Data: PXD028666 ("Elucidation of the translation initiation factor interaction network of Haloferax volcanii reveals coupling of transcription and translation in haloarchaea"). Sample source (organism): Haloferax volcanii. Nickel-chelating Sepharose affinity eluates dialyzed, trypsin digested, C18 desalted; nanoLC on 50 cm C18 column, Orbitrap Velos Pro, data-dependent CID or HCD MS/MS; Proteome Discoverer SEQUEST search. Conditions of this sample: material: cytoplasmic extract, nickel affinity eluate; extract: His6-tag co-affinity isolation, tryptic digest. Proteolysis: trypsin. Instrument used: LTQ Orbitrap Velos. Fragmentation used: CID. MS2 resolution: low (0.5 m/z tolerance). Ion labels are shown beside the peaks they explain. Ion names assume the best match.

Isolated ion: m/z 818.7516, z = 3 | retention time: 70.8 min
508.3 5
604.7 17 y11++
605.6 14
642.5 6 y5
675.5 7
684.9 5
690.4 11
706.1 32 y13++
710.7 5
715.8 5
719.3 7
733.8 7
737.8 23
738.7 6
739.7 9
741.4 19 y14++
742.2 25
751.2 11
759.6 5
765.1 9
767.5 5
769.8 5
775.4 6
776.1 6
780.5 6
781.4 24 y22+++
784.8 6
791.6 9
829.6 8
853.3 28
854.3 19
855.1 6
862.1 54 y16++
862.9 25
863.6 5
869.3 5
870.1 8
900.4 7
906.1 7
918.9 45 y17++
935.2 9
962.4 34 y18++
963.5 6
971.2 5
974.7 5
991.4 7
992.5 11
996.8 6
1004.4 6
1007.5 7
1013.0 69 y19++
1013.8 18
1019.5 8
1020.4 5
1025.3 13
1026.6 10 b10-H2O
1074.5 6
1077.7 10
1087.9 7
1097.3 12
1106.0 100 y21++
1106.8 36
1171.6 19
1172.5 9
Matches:
#1 IMGETSIQIASDHASEAATLPRR [0.99]
Mods: none | Theoretical neutral mass: 2453.2333 Da | Precursor mass error: -0.1 ppm | Bond coverage: 10 of 22 | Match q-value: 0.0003 | Order not shown by the fragments: G3-E4, Q8-I9, S11-D12, H13-A18, T19-R23